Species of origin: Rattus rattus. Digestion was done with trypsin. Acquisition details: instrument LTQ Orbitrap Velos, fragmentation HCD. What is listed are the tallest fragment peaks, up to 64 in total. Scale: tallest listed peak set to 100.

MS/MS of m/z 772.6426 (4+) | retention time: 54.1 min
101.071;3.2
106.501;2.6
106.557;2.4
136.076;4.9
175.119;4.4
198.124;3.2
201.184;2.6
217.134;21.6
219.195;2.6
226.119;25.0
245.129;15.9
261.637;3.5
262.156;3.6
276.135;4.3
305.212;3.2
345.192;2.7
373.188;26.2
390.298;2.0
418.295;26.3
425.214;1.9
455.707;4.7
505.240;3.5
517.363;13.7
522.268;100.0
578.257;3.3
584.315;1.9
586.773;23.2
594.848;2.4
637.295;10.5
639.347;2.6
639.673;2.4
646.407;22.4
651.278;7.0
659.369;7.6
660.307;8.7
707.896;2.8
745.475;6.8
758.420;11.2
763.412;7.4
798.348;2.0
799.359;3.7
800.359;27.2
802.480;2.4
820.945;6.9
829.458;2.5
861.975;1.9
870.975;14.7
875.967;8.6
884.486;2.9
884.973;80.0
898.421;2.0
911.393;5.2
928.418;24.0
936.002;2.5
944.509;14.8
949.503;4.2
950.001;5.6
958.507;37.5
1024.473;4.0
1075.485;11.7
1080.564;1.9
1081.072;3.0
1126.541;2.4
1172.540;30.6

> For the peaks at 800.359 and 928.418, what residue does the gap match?
Gap of 128.059 observed, consistent with residue mass 128.059 for glutamine (Q).

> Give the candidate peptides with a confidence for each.
[iTRAQ8plex]-LVEVGTEREPEPQFPFQYDPSYR
Confidence in the match: 99%
Could also be: none close

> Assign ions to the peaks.
175.119  y1
425.214  y3
522.268  y4
261.637  y4 2+
637.295  y5
800.359  y6
928.418  y7
1075.485  y8
1172.540  y9
586.773  y9 2+
660.307  y10 2+
418.295  b1
517.363  b2
646.407  b3
745.475  b4
594.848  b8 2+
659.369  b9 2+
707.896  b10 2+
820.945  b12 2+
884.973  b13 2+
958.507  b14 2+
1080.564  b16 2+
505.240  y4-NH3
911.393  y7-NH3
455.707  y7-H2O 2+
578.257  y9-NH3 2+
763.412  b11-H2O 2+
875.967  b13-H2O 2+
949.503  b14-H2O 2+
950.001  b14-NH3 2+
390.298  a1
198.124  int PQ-CO
217.134  int FP-CO
226.119  int PQ
245.129  int FP
276.135  int QF
373.188  int PQF
651.278  int PFQYD
101.071  immonium Q
136.076  immonium Y
305.212  intact tag
1081.072  b16 2+ isotope